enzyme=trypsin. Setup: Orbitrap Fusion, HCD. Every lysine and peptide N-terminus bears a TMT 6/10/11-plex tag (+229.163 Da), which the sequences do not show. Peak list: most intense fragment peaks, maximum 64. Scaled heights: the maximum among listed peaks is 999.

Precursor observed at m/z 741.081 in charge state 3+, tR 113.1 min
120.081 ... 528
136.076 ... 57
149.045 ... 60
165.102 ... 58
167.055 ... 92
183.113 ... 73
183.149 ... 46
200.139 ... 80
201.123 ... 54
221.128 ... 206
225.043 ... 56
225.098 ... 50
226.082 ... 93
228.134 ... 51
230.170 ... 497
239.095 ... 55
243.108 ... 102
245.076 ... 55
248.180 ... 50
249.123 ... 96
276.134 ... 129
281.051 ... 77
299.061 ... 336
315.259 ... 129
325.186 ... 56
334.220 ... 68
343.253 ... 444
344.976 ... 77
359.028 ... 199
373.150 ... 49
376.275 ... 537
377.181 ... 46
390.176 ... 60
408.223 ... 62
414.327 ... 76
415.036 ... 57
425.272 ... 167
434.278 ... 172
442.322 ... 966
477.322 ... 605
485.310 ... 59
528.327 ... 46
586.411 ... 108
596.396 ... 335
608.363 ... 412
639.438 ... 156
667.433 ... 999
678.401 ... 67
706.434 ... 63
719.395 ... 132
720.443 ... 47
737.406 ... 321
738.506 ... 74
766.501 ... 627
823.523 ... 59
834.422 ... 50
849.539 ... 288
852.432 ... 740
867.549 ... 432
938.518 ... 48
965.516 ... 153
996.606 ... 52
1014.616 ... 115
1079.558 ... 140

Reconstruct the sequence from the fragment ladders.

The precursor is at m/z 741.081, its charge is 3+, and its neutral mass is 2220.221 Da.

Beginning at water plus a proton (19.018), read the y ions from the C-terminus:
y1 376.275: +357.257 = K(+229.16)
y2 477.322: +101.047 = T
y3 608.363: +131.041 = M
y4 737.406: +129.043 = E
y5 852.432: +115.026 = D
y6 965.516: +113.084 = L/I
y7 1079.558: +114.042 = N
Step from the last y ion to MH+: 1141.67 = an open gap

b series (read from the N-terminus; start 1.007, a proton):
b1 343.253: +342.246 = L/I with the terminal +229.16
b2 442.322: +99.069 = V
b4 596.396: +154.074 = a mass that would fit G + P
b5 667.433: +71.037 = A
b6 766.501: +99.068 = V
b7 867.549: +101.048 = T
b8 1014.616: +147.067 = F

Between the cleavages of b 1014.616 and y 1079.558, by the precursor mass: 128.06 = Q

Combined: LV{154.074}AVTFQNLDEMTK. These steps give only the mass of each gap. Mass does not tell L from I, so L stands for either.

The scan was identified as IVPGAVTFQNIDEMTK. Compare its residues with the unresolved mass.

- PG: calculated 154.074, observed 154.074
Its calculated mass is 2220.223 Da, and the precursor gives 2220.221.

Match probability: 0.99
What each peak is: 376.275 = y1; 477.322 = y2; 608.363 = y3; 737.406 = y4; 852.432 = y5; 965.516 = y6; 1079.558 = y7; 343.253 = b1; 442.322 = b2; 596.396 = b4; 667.433 = b5; 766.501 = b6; 867.549 = b7; 1014.616 = b8; 719.395 = y4-H2O; 834.422 = y5-H2O; 849.539 = b7-H2O; 996.606 = b8-H2O; 315.259 = a1; 414.327 = a2; 639.438 = a5; 738.506 = a6; 183.113 = internal-VT-H2O; 200.139 = internal-NI-CO; 201.123 = internal-VT; 221.128 = internal-TF-CO; 228.134 = internal-NI; 243.108 = internal-QN; 245.076 = internal-DE; 249.123 = internal-TF; 276.134 = internal-FQ; 325.186 = internal-VPGA; 377.181 = internal-TFQ; 390.176 = internal-FQN; 120.081 = imm F; 230.170 = tag ion